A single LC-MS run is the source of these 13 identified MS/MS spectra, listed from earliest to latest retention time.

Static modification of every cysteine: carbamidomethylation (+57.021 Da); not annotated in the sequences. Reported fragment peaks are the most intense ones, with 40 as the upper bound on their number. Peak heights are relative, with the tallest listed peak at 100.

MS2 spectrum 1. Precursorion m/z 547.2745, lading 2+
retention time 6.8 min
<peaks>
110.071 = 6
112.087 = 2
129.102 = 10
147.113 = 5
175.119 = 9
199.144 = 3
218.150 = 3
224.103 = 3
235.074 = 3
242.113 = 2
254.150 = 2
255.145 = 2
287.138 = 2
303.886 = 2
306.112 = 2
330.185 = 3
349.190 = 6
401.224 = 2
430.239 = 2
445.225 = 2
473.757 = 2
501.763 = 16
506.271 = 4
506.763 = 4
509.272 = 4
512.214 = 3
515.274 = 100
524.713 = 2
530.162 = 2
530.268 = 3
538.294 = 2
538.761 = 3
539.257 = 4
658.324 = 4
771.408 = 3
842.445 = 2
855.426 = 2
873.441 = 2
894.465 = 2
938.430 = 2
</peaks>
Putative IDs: {"M(ox)SALQESRR": "almost certain"}
PTMs: oxidation on M1
Fragment annotation: 515.274 [precursor-64^2], 175.119 [y1], 658.324 [y5-17], 771.408 [y6-17], 530.268 [y4-17], 235.074 [b2], 538.761 [precursor-17^2], 430.239 [y7^2], 855.426 [b8-64], 112.087 [imm R-17], 401.224 [y3-17], 473.757 [y8^2], 842.445 [y7-17], 242.113 [b3-64], 306.112 [b3]

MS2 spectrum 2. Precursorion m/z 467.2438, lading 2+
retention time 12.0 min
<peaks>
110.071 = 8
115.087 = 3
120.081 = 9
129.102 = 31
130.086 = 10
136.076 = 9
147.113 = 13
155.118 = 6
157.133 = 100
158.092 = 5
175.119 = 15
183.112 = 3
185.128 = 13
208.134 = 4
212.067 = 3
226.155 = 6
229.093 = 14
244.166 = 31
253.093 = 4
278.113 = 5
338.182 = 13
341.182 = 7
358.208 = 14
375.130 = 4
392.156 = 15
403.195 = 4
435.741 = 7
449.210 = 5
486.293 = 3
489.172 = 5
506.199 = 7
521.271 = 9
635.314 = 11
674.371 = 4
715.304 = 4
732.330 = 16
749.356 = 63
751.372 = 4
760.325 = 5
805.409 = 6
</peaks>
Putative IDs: {"AINNYNPK": "almost certain"}
PTMs: none; Protein match: YTH domain-containing family protein 3 (YTHDF3, Q7Z739)
Fragment annotation: 157.133 [a2], 749.356 [y6], 244.166 [y2], 129.102 [y1-18], 732.330 [y6-17], 392.156 [NNY internal], 358.208 [y3], 229.093 [NN internal], 147.113 [y1], 185.128 [b2], 635.314 [y5], 130.086 [y1-17], 136.076 [imm Y], 521.271 [y4], 341.182 [y3-17], 506.199 [NNYN internal], 226.155 [y2-18], 278.113 [NY internal]

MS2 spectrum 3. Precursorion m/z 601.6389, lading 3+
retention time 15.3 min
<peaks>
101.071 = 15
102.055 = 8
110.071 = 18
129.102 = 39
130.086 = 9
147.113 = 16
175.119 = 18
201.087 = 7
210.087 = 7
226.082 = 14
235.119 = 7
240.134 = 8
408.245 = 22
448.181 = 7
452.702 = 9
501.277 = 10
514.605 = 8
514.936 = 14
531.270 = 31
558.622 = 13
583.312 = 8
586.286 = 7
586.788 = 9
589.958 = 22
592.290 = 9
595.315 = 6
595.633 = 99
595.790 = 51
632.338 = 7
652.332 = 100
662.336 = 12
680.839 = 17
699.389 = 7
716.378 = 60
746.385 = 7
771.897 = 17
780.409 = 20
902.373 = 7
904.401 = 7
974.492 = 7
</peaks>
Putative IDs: {"ENQKLEASRDELQSR": "almost certain"}
PTMs: none; Protein match: TBC1 domain family member 4 (TBC1D4, O60343)
Fragment annotation: 652.332 [y11^2], 595.633 [precursor-18^3], 716.378 [y12^2], 595.790 [y10^2], 531.270 [y9^2], 780.409 [y13^2], 175.119 [y1], 771.897 [y13-17^2], 101.071 [imm Q], 226.082 [b2-18], 558.622 [y14^3], 586.788 [y10-18^2], 102.055 [a1], 632.338 [y5], 201.087 [EA internal], 586.286 [b10^2], 595.315 [b5-18]

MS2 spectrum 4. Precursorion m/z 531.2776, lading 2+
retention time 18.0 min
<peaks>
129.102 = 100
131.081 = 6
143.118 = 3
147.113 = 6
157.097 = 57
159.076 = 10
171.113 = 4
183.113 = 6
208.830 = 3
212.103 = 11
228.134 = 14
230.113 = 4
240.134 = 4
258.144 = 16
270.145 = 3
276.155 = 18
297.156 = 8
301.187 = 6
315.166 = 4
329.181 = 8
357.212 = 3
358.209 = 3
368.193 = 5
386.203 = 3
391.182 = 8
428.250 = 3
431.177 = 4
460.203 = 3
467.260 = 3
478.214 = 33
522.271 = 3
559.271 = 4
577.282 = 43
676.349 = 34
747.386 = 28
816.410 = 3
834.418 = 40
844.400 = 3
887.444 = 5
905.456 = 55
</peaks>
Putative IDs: {"GVASAVVSDEK": "almost certain"}
PTMs: none; Protein match: Titin (TTN, Q8WZ42)
Fragment annotation: 129.102 [a2], 157.097 [b2], 905.456 [y9], 577.282 [y5], 834.418 [y8], 676.349 [y6], 478.214 [y4], 747.386 [y7], 276.155 [y2], 258.144 [y2-18], 228.134 [b3], 212.103 [ASA-18 internal], 159.076 [AS internal], 329.181 [VASA internal], 297.156 [b4-18], 391.182 [y3], 147.113 [y1], 131.081 [AS-28 internal], 887.444 [y9-18], 368.193 [b5-18], 171.113 [VA internal], 230.113 [ASA internal], 431.177 [VSDE internal], 315.166 [b4], 559.271 [y5-18], 143.118 [VA-28 internal], 358.209 [a5], 522.271 [precursor-18^2], 460.203 [y4-18], 467.260 [b6-18], 816.410 [y8-18], 357.212 [SAVV internal], 386.203 [b5]

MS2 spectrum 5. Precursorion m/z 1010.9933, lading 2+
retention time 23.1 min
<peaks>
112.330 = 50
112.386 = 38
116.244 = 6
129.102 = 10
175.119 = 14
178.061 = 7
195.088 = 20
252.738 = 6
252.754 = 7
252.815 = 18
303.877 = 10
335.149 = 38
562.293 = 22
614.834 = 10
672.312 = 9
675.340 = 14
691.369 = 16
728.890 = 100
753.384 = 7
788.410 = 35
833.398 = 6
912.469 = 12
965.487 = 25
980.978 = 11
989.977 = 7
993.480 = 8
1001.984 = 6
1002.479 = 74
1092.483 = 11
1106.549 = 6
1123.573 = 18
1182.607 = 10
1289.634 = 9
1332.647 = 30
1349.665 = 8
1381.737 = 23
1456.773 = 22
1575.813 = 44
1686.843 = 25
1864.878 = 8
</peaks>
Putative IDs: {"LQNCGVPEGHPVRLECR": "highly likely"}
PTMs: only the fixed ones; Protein match: Myopalladin (MYPN, Q86TC9)
Fragment annotation: 1002.479 [precursor-17^2], 335.149 [y2], 1332.647 [y11-17], 1686.843 [b15], 562.293 [y9^2], 1123.573 [y9], 175.119 [y1], 675.340 [y11^2], 912.469 [y7-17], 1092.483 [b10], 672.312 [b6], 1349.665 [y11], 753.384 [y13^2], 1001.984 [precursor-18^2], 1106.549 [y9-17], 833.398 [y14^2]

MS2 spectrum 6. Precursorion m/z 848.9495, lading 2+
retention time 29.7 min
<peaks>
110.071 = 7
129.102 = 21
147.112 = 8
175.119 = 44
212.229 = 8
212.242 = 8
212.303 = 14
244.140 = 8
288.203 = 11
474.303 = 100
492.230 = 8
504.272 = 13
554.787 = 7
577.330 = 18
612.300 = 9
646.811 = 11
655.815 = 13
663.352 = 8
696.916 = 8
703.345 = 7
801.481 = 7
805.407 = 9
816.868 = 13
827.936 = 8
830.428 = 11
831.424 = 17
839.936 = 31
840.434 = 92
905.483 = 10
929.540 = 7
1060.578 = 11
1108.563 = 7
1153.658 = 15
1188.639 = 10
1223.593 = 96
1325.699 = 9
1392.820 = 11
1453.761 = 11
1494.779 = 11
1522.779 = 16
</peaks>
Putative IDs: {"SRQHQMQLVDSIVR": "almost certain"}
PTMs: none; Protein match: Nucleoprotein TPR (TPR, P12270)
Fragment annotation: 474.303 [y4], 1223.593 [b10], 840.434 [precursor-17^2], 175.119 [y1], 839.936 [precursor-18^2], 1522.779 [b13], 655.815 [b11^2], 1494.779 [a13], 646.811 [b11-18^2], 1060.578 [y9], 1453.761 [y12], 1188.639 [y10], 612.300 [b10^2], 1325.699 [y11], 244.140 [b2], 663.352 [y11^2], 492.230 [b4-17], 110.071 [imm H], 554.787 [b9^2], 1108.563 [b9], 929.540 [y8], 801.481 [y7]

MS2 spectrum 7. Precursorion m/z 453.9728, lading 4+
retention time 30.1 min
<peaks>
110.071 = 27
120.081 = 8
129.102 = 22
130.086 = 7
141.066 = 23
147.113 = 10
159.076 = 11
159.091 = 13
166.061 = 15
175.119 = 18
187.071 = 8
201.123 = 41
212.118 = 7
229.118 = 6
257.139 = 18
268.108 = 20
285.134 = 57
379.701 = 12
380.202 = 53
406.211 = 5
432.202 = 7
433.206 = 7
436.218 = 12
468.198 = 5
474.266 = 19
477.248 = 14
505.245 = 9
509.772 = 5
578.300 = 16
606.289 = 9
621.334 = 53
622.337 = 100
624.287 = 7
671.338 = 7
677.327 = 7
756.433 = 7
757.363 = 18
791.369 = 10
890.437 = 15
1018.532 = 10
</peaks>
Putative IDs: {"ADLGDWHKVNAEACVK": "almost certain"}
PTMs: only the fixed ones; Protein match: Titin (TTN, Q8WZ42)
Fragment annotation: 110.071 [imm H], 129.102 [y1-18], 757.363 [y13^2], 578.300 [y10^2], 890.437 [y8], 477.248 [y4], 159.091 [imm W], 159.076 [a2], 791.369 [y7], 147.113 [y1], 1018.532 [y9], 606.289 [y5], 505.245 [y13^3], 187.071 [b2], 677.327 [y6], 671.338 [y11^2], 130.086 [y1-17], 406.211 [y3], 509.772 [y9^2]

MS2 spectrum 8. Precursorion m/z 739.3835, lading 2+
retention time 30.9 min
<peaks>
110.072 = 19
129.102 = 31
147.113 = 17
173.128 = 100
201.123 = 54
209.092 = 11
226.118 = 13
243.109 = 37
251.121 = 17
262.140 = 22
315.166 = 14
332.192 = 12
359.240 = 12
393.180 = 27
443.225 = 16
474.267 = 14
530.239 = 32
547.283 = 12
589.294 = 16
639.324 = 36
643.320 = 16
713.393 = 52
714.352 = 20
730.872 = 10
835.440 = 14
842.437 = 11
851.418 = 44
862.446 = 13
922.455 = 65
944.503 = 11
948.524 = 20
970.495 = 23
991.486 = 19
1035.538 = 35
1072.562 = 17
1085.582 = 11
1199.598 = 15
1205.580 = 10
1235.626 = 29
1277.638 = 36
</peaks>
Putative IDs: {"TVNQLAHALHMDK": "almost certain"}
PTMs: none; Protein match: Mitofusin-1 (MFN1, Q8IWA4)
Fragment annotation: 173.128 [a2], 922.455 [y8], 201.123 [b2], 851.418 [y7], 243.109 [NQ internal], 639.324 [y11^2], 1277.638 [y11], 1035.538 [y9], 530.239 [y4], 129.102 [y1-18], 393.180 [y3], 262.140 [y2], 948.524 [b9], 110.072 [imm H], 147.113 [y1], 643.320 [y5], 443.225 [b4], 1199.598 [b11-17], 835.440 [b8], 315.166 [b3], 1085.582 [b10], 730.872 [precursor-17^2]

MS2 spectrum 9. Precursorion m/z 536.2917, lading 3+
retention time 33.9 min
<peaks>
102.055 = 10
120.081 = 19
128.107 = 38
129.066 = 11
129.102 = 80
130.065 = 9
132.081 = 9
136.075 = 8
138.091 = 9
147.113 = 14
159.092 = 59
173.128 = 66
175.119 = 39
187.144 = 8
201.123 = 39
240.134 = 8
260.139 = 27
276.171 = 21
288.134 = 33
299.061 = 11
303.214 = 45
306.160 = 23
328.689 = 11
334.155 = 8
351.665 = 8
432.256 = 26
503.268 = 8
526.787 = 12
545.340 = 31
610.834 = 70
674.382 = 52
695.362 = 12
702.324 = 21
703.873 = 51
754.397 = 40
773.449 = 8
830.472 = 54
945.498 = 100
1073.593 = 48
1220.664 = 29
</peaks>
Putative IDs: {"VTWFKDGVEIEKR": "almost certain"}
PTMs: none; Protein match: Titin (TTN, Q8WZ42)
Fragment annotation: 945.498 [y8], 610.834 [y10^2], 173.128 [a2], 159.092 [imm W], 830.472 [y7], 674.382 [y5], 703.873 [y11^2], 1073.593 [y9], 303.214 [y2], 754.397 [y12^2], 201.123 [b2], 175.119 [y1], 288.134 [TW internal], 545.340 [y4], 1220.664 [y10], 260.139 [TW-28 internal], 432.256 [y3], 306.160 [WF-28 internal], 276.171 [FK internal], 120.081 [imm F], 695.362 [y11-17^2], 328.689 [y5-18^2], 102.055 [imm E], 503.268 [y12^3], 334.155 [WF internal], 773.449 [y6]

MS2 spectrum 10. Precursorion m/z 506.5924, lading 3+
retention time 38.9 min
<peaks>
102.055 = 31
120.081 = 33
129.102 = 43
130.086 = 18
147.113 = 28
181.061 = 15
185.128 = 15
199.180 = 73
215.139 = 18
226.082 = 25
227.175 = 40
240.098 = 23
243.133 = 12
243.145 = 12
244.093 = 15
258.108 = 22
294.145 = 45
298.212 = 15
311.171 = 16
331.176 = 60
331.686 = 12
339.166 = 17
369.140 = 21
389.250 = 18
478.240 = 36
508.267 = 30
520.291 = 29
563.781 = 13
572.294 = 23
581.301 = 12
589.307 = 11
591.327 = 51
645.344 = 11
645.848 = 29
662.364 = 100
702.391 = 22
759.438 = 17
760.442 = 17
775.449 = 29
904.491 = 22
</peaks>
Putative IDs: {"ENLEQEIAAMNKK": "almost certain"}
PTMs: none; Protein match: Mitofusin-2 (MFN2, O95140)
Fragment annotation: 662.364 [y6], 591.327 [y5], 129.102 [y1-18], 102.055 [a1], 508.267 [y9-17^2], 775.449 [y7], 520.291 [y4], 147.113 [y1], 226.082 [b2-18], 240.098 [EQ-18 internal], 572.294 [y10-18^2], 258.108 [EQ internal], 904.491 [y8], 389.250 [y3], 215.139 [LE-28 internal], 130.086 [y1-17], 339.166 [b3-18], 244.093 [b2], 185.128 [IA internal], 331.686 [y6^2], 581.301 [y10^2], 243.133 [LE internal], 243.145 [NK internal], 645.344 [y6-17]

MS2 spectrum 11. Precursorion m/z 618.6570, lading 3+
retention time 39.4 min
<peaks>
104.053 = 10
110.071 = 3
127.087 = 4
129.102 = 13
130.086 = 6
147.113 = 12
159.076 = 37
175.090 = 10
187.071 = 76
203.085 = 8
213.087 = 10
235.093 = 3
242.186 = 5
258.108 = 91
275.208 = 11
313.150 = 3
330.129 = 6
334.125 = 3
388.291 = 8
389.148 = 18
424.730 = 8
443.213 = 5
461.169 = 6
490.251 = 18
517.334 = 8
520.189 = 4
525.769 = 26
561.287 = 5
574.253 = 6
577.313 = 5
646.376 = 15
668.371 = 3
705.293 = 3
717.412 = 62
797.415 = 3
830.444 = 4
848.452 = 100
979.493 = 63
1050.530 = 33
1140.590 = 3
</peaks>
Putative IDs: {"LRPTAEETLEHPWFK": "highly likely"}
PTMs: none; Protein match: Striated muscle preferentially expressed protein kinase (SPEG, Q15772)
Fragment annotation: 129.102 [y1-18], 147.113 [y1], 130.086 [y1-17], 577.313 [y4], 127.087 [b2-17^2], 110.071 [imm H], 1140.590 [b10], 797.415 [b7], 668.371 [b6]

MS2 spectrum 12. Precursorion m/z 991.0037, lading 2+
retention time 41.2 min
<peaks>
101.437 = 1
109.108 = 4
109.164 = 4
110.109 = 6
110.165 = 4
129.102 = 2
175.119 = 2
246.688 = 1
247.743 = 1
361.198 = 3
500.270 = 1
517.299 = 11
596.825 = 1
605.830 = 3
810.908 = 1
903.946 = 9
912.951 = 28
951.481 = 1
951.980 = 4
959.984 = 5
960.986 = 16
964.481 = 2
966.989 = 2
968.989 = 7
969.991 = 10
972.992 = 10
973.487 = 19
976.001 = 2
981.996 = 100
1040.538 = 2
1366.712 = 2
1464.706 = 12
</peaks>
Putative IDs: {"(pyro)-QLSSGVSEIRHTADRWR": "highly likely"}
PTMs: cyclisation to pyroglutamate on the N-terminus; Protein match: Heat shock protein beta-1 (HSPB1, P04792)
Fragment annotation: 981.996 [precursor-18^2], 1464.706 [b14], 517.299 [y3], 903.946 [b16^2], 361.198 [y2], 605.830 [y9^2], 175.119 [y1], 1040.538 [b10], 500.270 [y3-17], 810.908 [b15^2], 596.825 [y9-18^2]

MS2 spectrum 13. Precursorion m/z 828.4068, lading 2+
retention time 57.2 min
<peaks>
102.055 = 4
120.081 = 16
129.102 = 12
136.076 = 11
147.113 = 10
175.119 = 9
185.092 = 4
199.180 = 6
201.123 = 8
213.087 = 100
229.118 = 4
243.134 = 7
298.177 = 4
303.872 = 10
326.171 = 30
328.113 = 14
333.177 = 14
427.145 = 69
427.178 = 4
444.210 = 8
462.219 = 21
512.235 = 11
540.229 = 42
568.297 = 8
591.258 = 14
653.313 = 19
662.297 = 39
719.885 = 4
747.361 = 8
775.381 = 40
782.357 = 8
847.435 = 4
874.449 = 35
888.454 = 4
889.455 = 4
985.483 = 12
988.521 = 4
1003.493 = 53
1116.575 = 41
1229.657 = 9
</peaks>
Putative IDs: {"(ac)-GDPDLLEVLAEEGEK": "almost certain"}
PTMs: acetylation on the N-terminus; Protein match: Anoctamin-5 (ANO5, Q75V66)
Fragment annotation: 213.087 [DP internal], 427.145 [b4], 1003.493 [y9], 540.229 [b5], 1116.575 [y10], 775.381 [y7], 662.297 [y6], 874.449 [y8], 326.171 [PDL internal], 462.219 [y4], 653.313 [b6], 591.258 [y5], 333.177 [y3], 328.113 [DPD internal], 985.483 [y9-18], 129.102 [y1-18], 512.235 [a5], 147.113 [y1], 1229.657 [y11], 782.357 [b7], 444.210 [y4-18], 568.297 [PDLLE internal], 201.123 [DL-28 internal], 243.134 [LE internal], 185.092 [DP-28 internal], 229.118 [DL internal], 102.055 [imm E]

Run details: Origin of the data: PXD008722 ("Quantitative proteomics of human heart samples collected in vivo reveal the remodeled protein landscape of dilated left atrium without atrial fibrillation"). The sample was prepared from Homo sapiens. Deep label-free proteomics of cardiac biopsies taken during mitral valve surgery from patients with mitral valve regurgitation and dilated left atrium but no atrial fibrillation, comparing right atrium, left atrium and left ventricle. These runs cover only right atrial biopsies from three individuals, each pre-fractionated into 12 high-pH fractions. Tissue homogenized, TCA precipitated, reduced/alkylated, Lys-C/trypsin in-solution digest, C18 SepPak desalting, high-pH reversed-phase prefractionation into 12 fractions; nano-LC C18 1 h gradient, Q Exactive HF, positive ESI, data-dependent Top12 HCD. The sample: material: right atrium biopsy; clinical group: mitral valve regurgitation; fraction: 10. The proteins were cleaved with trypsin. Peptide fragmentation: HCD.